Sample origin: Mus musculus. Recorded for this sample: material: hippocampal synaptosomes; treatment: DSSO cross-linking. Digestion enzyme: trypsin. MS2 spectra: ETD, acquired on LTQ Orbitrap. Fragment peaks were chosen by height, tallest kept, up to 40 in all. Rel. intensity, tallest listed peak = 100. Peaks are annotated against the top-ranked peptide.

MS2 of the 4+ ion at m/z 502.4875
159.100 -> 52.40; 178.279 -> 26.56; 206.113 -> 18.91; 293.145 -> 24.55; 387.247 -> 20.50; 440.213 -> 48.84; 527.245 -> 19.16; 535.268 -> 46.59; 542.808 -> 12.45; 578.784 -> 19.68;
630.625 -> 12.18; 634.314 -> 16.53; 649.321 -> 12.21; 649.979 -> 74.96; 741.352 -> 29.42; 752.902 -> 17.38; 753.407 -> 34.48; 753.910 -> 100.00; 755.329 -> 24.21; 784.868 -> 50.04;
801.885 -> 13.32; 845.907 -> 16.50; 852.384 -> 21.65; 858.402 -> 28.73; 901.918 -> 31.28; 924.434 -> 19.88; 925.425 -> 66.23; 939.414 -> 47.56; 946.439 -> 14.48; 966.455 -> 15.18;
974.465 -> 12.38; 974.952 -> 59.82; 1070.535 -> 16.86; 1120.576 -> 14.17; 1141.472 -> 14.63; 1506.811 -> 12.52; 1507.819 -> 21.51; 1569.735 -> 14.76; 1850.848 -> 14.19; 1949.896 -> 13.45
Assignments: z1 +R = 159.100 | z9++ = 535.268 | z10++ +S = 578.784 | z13++ +STH = 741.352 | z14++ +S = 784.868 | z15++ +F = 858.402 | z16++ +S = 901.918 | z17+++ +S = 630.625 | c2 +TS = 206.113 | c3 +S = 293.145 | c4 +F = 440.213 | c5 +S = 527.245 | c8 +STH = 852.384 | c9 +S = 939.414 | c11 +DS = 1141.472 | c17++ = 925.425 | z9+H = 1070.535 | z14+H = 1569.735
Possible peptides:
1. TSSFSSTHSDSRPNPPFR (99%)
PTMs: none | Monoisotopic mass: 2005.9242 Da | Error: -1.7 ppm | Matched intensity: 50% | Cleavages seen: 9 of 17 | Species: Mus musculus | Order not shown by the fragments: S6-H8, D10-S11, R12-F17